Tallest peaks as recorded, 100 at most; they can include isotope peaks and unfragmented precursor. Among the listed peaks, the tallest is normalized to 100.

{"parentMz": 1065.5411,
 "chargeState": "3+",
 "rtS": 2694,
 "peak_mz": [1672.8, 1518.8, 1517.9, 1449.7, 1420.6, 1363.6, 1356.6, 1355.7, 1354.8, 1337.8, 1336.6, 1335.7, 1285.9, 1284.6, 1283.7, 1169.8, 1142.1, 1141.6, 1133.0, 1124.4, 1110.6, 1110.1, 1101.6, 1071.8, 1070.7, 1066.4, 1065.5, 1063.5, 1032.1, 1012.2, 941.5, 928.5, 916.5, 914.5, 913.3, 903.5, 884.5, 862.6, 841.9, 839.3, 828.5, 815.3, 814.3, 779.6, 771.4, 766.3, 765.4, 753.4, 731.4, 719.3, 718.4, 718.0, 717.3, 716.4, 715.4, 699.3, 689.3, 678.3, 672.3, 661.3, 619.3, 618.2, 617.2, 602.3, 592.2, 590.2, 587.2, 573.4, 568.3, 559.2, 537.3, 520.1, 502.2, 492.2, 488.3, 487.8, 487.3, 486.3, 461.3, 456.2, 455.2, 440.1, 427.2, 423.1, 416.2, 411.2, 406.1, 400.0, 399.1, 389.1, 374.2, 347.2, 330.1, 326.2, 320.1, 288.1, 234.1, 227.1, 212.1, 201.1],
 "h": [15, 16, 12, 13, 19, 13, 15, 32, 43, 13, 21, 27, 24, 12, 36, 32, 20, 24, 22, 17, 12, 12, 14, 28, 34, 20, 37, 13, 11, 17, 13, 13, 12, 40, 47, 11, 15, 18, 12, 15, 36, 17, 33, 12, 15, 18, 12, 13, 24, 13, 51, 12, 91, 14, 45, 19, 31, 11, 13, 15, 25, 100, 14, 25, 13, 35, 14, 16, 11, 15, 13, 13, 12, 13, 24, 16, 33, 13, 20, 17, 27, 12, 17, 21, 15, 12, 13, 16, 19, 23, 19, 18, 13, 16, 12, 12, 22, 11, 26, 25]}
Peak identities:
m/z 374.2: y3+ +AKR
m/z 487.3: y4+ +I
m/z 602.3: y5+ +D
m/z 715.4: y6+ +L
m/z 828.5: y7+ +I
m/z 941.5: y8+ +L
m/z 1070.7: y9+ +E
m/z 1169.8: y10+ +V
m/z 1283.7: y11+ +N
m/z 1354.8: y12+ +A
m/z 1517.9: y13+ +Y
m/z 1141.6: y21++
m/z 455.2: b4+
m/z 618.2: b5+ +Y
m/z 717.3: b6+ +V
m/z 814.3: b7+ +P
m/z 913.3: b8+ +V
m/z 1124.4: b11+ +PGG
m/z 1335.7: b13+ +PN
m/z 1449.7: b14+ +N
m/z 839.3: b16++ +NN
m/z 590.2: a5+
m/z 689.3: a6+
m/z 619.3: b5+ 13C
m/z 716.4: y6+ 13C
m/z 815.3: b7+ 13C
m/z 1071.8: y9+ 13C
m/z 1284.6: y11+ 13C
m/z 1336.6: b13+ 13C
m/z 1355.7: y12+ 13C
Best match: MADHYVPVPGGPNNNNYANVELILDIAKR
Estimated confidence: near certain, 99%
Alternatives: none
Mods: none
Calculated monoisotopic mass: 3193.5979 Da
Share of listed intensity explained: 44%
Protein: Acetyl-CoA carboxylase 1 (ACACA, Q13085)
Protein positions: 171-199
Observed mass: 3193.601 Da

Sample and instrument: Taxon: Homo sapiens. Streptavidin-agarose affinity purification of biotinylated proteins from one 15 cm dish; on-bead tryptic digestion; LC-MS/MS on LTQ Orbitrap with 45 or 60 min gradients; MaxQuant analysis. Sample details: strain: HEK293A; material: cells; genotype: co-transfected NTD-RRP1B and CTD-PP1g split TurboID; treatment: biotin labeling; time: 4 h biotin labeling; extract: streptavidin affinity purification, on-bead digestion. Digestion protease: trypsin. The measurements used LTQ Orbitrap as the mass spectrometer and HCD for fragmentation. The fragment scans are low resolution (about ±0.5 m/z).